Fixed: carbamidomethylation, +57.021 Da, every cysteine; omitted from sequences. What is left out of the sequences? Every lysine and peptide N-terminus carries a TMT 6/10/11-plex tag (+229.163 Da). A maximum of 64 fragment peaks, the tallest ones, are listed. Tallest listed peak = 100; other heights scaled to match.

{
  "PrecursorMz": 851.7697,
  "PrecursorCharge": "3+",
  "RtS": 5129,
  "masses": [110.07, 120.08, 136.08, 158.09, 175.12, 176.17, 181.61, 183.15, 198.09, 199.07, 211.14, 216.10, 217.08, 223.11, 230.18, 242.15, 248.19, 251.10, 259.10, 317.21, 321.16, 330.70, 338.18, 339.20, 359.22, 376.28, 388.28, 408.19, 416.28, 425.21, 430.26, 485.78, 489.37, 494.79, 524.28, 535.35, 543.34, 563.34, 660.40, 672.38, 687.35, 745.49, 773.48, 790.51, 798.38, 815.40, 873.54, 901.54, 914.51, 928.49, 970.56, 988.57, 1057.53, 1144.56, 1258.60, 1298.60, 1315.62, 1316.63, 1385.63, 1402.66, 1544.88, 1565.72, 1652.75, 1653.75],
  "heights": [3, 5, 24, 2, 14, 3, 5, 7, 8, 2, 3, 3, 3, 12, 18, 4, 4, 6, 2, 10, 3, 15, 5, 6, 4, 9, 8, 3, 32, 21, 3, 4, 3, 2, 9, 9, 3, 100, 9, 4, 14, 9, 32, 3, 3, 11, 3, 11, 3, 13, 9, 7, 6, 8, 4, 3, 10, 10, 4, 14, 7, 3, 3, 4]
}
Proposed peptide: SVFPIQSYSGNSELQYVSYR (prob. 99%)
Intensity explained: 55% | Cleavages seen: 16 of 19 | Measured neutral mass: 2552.287 Da
Peak assignments: {"y1": 175.12, "y2": 338.18, "y3": 425.21, "y4": 524.28, "y5": 687.35, "y6": 815.40, "y7": 928.49, "y8": 1057.53, "y9": 1144.56, "y10": 1258.60, "y11": 1315.62, "y12": 1402.66, "y13": 1565.72, "y14": 1652.75, "b4": 660.40, "b5": 773.48, "b6": 901.54, "b7": 988.57, "y1-NH3": 158.09, "y2-NH3": 321.16, "y3-NH3": 408.19, "y6-NH3": 798.38, "y11-NH3": 1298.60, "y12-NH3": 1385.63, "b7-H2O": 970.56, "a6": 873.54, "int(PI-CO)": 183.15, "int(QS-H2O)": 198.09, "int(SE-H2O)": 199.07, "int(PI)": 211.14, "int(QS)": 216.10, "int(SE)": 217.08, "int(SY-CO)": 223.11, "int(IQ)": 242.15, "int(SY)": 251.10, "int(SGN)": 259.10, "int(PIQ)": 339.20, "imm F": 120.08, "imm Y": 136.08, "y11 isotope": 1316.63, "y14 isotope": 1653.75}

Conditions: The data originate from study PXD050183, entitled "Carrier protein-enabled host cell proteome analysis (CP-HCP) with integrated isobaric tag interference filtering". Material from Escherichia coli was analysed. Sample conditions: strain: DH5-alpha; material: cell lysate digest; medium: LB broth. Proteolysis was carried out with trypsin. Acquisition details: instrument Orbitrap Fusion, fragmentation HCD.